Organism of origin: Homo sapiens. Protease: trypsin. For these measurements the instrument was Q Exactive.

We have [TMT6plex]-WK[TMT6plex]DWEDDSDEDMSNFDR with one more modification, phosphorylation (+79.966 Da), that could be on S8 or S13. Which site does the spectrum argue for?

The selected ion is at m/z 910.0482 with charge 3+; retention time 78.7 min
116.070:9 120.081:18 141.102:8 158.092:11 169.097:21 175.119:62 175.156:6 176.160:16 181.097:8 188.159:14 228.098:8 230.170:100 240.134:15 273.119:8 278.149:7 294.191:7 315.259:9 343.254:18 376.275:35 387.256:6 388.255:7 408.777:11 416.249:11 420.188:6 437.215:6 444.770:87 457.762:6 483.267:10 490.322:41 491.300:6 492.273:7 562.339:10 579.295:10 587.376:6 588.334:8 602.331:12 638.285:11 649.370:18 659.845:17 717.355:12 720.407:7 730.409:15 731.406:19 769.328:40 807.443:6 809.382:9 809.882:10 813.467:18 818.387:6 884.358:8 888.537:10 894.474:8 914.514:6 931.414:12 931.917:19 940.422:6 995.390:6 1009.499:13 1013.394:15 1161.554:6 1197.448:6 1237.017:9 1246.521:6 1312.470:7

The peptide is [TMT6plex]-WK[TMT6plex]DWEDDS[Phospho]DEDMSNFDR, with the modification on S8. With the modification on S8 there is a fit to y5 at 638.285, y6 at 769.328 and y8 at 1013.394; with it on S13 there is not.

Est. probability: 99%
Fragment assignments:
ion	m/z
immonium F	120.081
y1-NH3	158.092
y1	175.119
tag ion	230.170
y2-NH3	273.119
b2^2	387.256
a1	388.255
b1	416.249
y3-NH3	420.188
y3	437.215
b3^2	444.770
b5^2	602.331
y5	638.285
b6^2	659.845
b7^2	717.355
y6	769.328
b9-H3PO4^2	809.382
b9-H3PO4^2 M+1	809.882
y7	884.358
b3	888.537
b11-H3PO4^2	931.414
b11-H3PO4^2 M+1	931.917
y8-H2O	995.390
y8	1013.394
y10-H3PO4	1197.448
y11-H3PO4	1312.470